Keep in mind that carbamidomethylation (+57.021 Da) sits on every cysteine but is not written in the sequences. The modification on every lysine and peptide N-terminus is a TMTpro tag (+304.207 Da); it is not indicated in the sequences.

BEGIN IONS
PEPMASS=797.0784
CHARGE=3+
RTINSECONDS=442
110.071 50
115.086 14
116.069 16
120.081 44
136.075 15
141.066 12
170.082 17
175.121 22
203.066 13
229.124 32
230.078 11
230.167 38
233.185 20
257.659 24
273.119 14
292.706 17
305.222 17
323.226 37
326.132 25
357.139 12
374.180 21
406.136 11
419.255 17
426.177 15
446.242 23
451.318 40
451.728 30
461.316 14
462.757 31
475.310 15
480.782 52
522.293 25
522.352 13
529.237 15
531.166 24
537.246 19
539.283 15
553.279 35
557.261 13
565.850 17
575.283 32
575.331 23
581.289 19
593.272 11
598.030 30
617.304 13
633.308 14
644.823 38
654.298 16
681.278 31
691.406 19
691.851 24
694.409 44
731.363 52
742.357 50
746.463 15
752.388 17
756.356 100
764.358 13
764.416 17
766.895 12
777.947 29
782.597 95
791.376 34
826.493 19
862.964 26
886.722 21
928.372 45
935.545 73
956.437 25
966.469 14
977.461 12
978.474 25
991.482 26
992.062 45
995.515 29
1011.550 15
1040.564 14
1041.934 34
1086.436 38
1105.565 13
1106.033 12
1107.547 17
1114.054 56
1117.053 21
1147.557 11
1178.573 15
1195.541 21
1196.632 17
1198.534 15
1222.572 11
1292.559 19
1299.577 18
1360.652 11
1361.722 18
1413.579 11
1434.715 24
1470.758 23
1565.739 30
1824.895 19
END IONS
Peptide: EREEAWSFDGALENK (confidence 0.95)
Mods: only the fixed ones | Chemical formula: C93[13C]14H163N23[15N]4O34 | Calculated mass: 2388.2207 Da | Mass error: -3.1 ppm | Explained intensity: 20% | Backbone bonds with an ion: 8 of 14 | Protein's organism: Homo sapiens | Stretches of unproven order: R2-A5, S7-D9, A11-L12
Fragment matches:
y1	451.318
y3	694.409
y6	935.545
y10	1470.758
y14^2	978.474
b6	1105.565
b6^2	553.279
b10^2	756.356
b13	1824.895
b5-NH3^2	451.728
b11-NH3	1565.739
a3	691.406
F immonium	120.081

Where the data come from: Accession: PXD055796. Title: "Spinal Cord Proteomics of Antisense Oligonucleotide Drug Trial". Biological source: Homo sapiens. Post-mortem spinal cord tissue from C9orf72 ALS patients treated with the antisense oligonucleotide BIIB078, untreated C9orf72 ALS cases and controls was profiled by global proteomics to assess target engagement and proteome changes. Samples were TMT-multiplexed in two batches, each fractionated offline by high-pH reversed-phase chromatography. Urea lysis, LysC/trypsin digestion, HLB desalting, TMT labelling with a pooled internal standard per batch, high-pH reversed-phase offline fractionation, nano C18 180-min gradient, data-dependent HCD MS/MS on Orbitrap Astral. Recorded for this sample: run type: fraction series; material: spinal cord tissue; extract: high-pH reversed-phase peptide fraction; fraction: 56. Protease used: trypsin. The mass spectrometer used was Orbitrap Astral, with HCD as the fragmentation method.